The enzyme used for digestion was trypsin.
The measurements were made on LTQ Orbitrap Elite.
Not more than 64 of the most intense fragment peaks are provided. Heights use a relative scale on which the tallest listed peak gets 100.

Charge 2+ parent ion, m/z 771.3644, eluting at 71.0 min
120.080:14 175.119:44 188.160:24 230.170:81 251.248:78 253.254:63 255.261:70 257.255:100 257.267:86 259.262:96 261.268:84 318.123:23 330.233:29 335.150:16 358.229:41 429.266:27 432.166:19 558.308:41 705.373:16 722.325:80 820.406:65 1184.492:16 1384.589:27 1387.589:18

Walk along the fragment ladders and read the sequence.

Since the precursor at m/z 771.3644 has charge 2+, its neutral mass is 1540.714 Da.

Here is the y series, read from the C-terminus and starting from water plus a proton (19.018):
y1 175.119: +156.101 = R
y2 335.150: +160.031 = C(+57.02)
y? 722.325: +387.175 = a gap, not read here
y? 1184.492: +462.167 = a gap, not read here
Gap between the last y ion and the whole peptide (MH+): 357.23 = Q with the terminal +229.16

We read the b series from the N-terminus, starting from a proton (1.007):
b1 358.229: +357.222 = Q with the terminal +229.16
b2 429.266: +71.037 = A
b3 558.308: +129.042 = E
b4 705.373: +147.065 = F
b5 820.406: +115.033 = D

That gives (tmt)-QAEFD[gap 387.175]C(cam)R; these steps do not settle the rest.

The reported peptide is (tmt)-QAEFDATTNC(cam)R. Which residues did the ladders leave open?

The gap of 387.175 is ATTN, calculated 387.175.
The whole peptide comes to 1540.714 Da, against 1540.714 measured.

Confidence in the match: secure, 99%
Assigned peaks: [(120.080, "Imm-F"), (175.119, "y1"), (230.170, "intact tag"), (318.123, "y2-NH3"), (330.233, "a1"), (335.150, "y2"), (358.229, "b1"), (429.266, "b2"), (432.166, "y3-NH3"), (558.308, "b3"), (705.373, "b4"), (722.325, "y6"), (820.406, "b5"), (1184.492, "y10")]